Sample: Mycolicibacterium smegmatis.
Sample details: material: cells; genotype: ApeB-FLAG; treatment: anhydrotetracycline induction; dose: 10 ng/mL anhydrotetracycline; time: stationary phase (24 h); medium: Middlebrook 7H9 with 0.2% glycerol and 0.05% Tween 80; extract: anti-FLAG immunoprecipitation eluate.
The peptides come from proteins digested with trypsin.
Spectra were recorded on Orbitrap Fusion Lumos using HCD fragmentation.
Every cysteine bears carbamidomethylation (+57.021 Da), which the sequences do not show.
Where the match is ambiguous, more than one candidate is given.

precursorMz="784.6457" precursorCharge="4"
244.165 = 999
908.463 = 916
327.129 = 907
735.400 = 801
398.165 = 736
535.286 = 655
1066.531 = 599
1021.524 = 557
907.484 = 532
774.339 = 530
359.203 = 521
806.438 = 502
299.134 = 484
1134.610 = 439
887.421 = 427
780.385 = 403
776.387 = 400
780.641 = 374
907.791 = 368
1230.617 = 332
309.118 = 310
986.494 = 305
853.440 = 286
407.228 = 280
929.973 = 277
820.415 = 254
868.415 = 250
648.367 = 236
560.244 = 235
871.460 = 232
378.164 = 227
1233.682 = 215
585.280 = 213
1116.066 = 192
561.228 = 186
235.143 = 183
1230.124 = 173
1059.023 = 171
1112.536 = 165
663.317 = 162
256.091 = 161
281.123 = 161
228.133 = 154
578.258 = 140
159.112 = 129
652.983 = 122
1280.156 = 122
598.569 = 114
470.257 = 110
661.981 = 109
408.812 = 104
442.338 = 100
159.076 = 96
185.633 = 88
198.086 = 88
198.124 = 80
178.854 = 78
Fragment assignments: 244.165 y2+; 327.129 b4-NH3+; 735.400 y7+; 398.165 b5-NH3+; 535.286 y5+; 1066.531 y19++; 1021.524 y10+; 907.484 y9+; 774.339 b8-H2O+; 359.203 y7-H2O++; 806.438 y8+; 1134.610 y11+; 887.421 b9-H2O+; 780.385 p-NH3++++; 780.641 p-NH3++++ iso1; 907.791 y24+++; 1230.617 y22++ iso1; 986.494 b10-H2O+; 853.440 y23+++; 407.228 y3+; 929.973 y17++; 820.415 y22+++; 648.367 y6+; 560.244 b6-H2O+; 378.164 internal YVD; 1233.682 y12+; 1116.066 y20++; 561.228 b6-NH3+; 1230.124 y22++; 256.091 b3-NH3+; 228.133 internal LN; 578.258 b6+; 159.076 internal SA
Ranked matches: {"QGSAAYVDLVCLNDKHMVLNTASIGAYPK": "99%"}
Modified residues: only the fixed ones
Elemental formula: C137H219N37O43S2
Error: +0.3 ppm
Intensity explained: 73%
Protein: Phosphoesterase PA-phosphatase related protein (MSMEI_0618, I7G3N2)
Protein positions: 309-337
Organism: Mycolicibacterium smegmatis